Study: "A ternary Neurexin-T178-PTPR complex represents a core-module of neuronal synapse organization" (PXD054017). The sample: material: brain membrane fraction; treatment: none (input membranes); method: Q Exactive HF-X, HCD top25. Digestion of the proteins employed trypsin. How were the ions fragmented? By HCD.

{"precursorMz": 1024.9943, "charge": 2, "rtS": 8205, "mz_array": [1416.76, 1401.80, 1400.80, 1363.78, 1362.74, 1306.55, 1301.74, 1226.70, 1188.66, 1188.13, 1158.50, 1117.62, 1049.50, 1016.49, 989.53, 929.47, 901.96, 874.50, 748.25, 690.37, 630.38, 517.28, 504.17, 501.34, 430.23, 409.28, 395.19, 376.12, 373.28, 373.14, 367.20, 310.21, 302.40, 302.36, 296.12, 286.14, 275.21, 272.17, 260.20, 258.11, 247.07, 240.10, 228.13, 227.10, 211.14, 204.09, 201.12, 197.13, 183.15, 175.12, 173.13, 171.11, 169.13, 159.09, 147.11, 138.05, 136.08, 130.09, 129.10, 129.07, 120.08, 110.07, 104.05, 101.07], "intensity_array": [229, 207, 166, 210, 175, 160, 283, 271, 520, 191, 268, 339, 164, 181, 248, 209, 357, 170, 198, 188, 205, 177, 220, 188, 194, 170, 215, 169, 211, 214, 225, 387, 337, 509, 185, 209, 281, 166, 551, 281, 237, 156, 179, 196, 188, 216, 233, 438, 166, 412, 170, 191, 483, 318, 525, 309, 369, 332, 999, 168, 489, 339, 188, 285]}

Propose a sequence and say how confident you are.
MDEQEDLAKDMLEQLLK
Confidence in the match: near certain, 99%

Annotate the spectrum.
immonium Q (101.07), immonium M (104.05), y1-H2O (129.10), y1-NH3 (130.09), y1 (147.11), b2 (247.07), y2 (260.20), DEQ internal (373.14), y3 (373.28), b3 (376.12), y4 (501.34), b4 (504.17), y5 (630.38), b6 (748.25), y7 (874.50), y15 2+ (901.96), y8 (989.53), p-NH3 2+ (1016.49), y9 (1117.62), y10 (1188.66), y11 (1301.74), b11 (1306.55), y12 (1416.76)

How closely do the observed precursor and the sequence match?
The mass error is -3.2 ppm, as the calculated m/z is 1024.9976.

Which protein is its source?
Disheveled-associated activator of morphogenesis 2 (Daam2, Q80U19, Mus musculus), residues 750 to 766 (other genes whose proteins hold it: 2).

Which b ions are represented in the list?
b2, b3, b4, b6 and b11.